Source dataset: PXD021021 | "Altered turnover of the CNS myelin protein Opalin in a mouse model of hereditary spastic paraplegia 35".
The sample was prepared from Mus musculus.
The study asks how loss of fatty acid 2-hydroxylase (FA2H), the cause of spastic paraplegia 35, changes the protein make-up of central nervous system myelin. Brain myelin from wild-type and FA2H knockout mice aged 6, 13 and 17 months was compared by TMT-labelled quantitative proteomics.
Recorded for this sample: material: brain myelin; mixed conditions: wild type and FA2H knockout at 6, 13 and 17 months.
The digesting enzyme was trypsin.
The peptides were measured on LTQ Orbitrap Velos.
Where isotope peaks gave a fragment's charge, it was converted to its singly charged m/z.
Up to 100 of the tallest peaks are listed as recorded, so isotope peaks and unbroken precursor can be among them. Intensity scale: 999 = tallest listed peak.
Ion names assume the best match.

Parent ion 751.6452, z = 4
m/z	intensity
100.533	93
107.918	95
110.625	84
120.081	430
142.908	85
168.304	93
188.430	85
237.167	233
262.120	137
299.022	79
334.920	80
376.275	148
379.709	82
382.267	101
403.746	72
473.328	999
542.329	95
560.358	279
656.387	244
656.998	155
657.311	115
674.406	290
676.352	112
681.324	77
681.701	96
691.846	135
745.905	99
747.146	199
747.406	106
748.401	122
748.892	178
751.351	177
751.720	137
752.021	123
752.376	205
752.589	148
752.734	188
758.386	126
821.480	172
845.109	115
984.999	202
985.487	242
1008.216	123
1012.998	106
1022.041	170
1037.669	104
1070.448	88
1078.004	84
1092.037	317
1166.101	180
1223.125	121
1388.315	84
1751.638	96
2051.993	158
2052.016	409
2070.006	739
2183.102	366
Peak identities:
y1 +K[+229.1629]: 376.28
y2 +P: 473.33
y2^2: 237.17
y3 +S: 560.36
y4 +N: 674.41
y5 +F: 821.48
b4^2: 379.71
b10^2: 691.85
b11^2 +L: 748.40
b16^2: 985.00
b16^3: 657.00
b17 +T: 2070.01
b18 +L: 2183.10
b18^2: 1092.04
y4-H2O: 656.39
b17-H2O: 2051.99
p-H2O^4: 747.15
internal FN: 262.12
imm. F: 120.08
Sequences that fit:
* [+229.1629]-LDHYPAVGYHLPSSSDTLFNSPK[+229.1629] (confidence 90%)
Mods: a TMT 6/10/11-plex tag on the N-terminus and a TMT 6/10/11-plex tag on K23
Molecular formula: C132[13C]8H209N31[15N]2O40
Calculated monoisotopic mass: 3002.5544 Da
Bond coverage: 10 of 22
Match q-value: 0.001
Protein match: Contactin-associated protein-like 2 (Cntnap2, Q9CPW0)
Residues: 1129-1151
Protein's organism: Mus musculus
Neutral mass: 3002.552 Da
Order not fixed by the main ion series: L1-Y4, P5-H10, P12-D16